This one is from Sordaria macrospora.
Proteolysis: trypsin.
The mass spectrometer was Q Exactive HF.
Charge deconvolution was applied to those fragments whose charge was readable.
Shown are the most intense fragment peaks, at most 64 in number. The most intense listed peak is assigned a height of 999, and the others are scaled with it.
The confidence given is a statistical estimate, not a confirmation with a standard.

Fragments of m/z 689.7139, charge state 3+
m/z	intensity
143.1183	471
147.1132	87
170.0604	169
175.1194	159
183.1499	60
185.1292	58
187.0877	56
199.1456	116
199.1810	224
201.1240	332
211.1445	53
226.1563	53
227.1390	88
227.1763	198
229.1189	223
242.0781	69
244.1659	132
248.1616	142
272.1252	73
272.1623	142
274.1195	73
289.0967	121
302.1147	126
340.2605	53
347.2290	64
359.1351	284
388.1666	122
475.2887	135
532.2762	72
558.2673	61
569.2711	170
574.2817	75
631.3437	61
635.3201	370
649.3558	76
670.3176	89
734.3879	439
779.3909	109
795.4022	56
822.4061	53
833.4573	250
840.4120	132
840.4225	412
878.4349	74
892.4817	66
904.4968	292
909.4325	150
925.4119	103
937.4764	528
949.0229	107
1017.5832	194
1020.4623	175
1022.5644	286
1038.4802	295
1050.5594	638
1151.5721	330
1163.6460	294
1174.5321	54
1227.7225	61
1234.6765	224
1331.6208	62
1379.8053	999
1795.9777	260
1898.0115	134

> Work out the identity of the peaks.
147.1132  y1 +K
248.1616  y2 +T
347.2290  y3 +V
475.2887  y5 +GA
635.3201  y6 +C(+57.02)
734.3879  y7 +V
833.4573  y8 +V
904.4968  y9 +A
1017.5832  y10 +L
1227.7225  y12 +PI
1795.9777  y17
949.0229  y18²⁺ +T
272.1623  b2 +(+57.02)-LT
840.4225  b7
937.4764  b8 +P
1050.5594  b9 +I
1163.6460  b10 +L
1234.6765  b11 +A
201.1240  y4-NH3²⁺
822.4061  b7-H2O
143.1183  a1
244.1659  a2
1022.5644  a9
183.1499  PI-CO internal
185.1292  LA internal
199.1456  VV internal
199.1810  IL-CO internal
211.1445  PI internal
227.1763  IL internal
289.0967  C(+57.02)GA internal
388.1666  VC(+57.02)GA internal

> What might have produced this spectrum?
(+57.02)-LTAERPDPILAVVC(+57.02)GAVTK, 0.85

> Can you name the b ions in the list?
b2, b7, b8, b9, b10 and b11.

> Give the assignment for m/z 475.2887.
m/z 475.2887 is labelled y5, which refers to the last 5 residues (GAVTK), charge 1+.

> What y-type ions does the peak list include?
y1, y2, y3, y5, y6, y7, y8, y9, y10, y12, y17 and y18.

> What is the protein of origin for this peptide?
Biotin carboxylase (SMACR_09567, A0A8S8ZG96), residues 562 to 580.